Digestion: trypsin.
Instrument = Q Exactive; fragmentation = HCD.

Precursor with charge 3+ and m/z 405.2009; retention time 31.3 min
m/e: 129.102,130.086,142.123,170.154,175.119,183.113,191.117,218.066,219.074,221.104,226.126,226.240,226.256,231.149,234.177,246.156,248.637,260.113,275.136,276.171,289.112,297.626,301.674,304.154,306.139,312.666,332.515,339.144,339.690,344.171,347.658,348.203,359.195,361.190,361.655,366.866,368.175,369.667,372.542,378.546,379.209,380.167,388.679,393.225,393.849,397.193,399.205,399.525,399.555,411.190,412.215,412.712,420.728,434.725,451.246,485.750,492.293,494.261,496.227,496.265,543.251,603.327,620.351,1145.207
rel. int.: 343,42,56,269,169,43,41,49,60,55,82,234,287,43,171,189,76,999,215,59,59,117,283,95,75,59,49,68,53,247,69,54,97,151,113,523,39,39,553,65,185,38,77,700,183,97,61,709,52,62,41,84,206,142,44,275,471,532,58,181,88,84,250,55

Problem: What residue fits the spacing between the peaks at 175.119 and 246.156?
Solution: The separation is 71.037, consistent with alanine (A) at residue mass 71.037.

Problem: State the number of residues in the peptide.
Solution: 9 amino acid residues.

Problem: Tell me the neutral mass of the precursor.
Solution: The neutral mass is 1212.581 Da, from (m/z − 1.00728) × 3.

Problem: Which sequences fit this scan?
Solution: KFT[Phospho]HQVFAR
Confidence in the match: secure

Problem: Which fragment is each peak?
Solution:
| m/z | ion |
|---|---|
| 175.119 | y1 |
| 246.156 | y2 |
| 248.637 | b4-H3PO4++ |
| 276.171 | b2 |
| 289.112 | b4-NH3++ |
| 297.626 | b4++ |
| 312.666 | b5-H3PO4++ |
| 361.655 | b5++ |
| 372.542 | precursor-H3PO4+++ |
| 379.209 | y6++ |
| 393.225 | y3 |
| 399.525 | precursor-NH3+++ |
| 411.190 | b6++ |
| 420.728 | y7-H3PO4++ |
| 492.293 | y4 |
| 494.261 | y8-H3PO4++ |
| 496.265 | b4-H3PO4 |
| 543.251 | y8++ |
| 603.327 | y5-NH3 |
| 620.351 | y5 |

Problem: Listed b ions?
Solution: b2, b4, b5 and b6.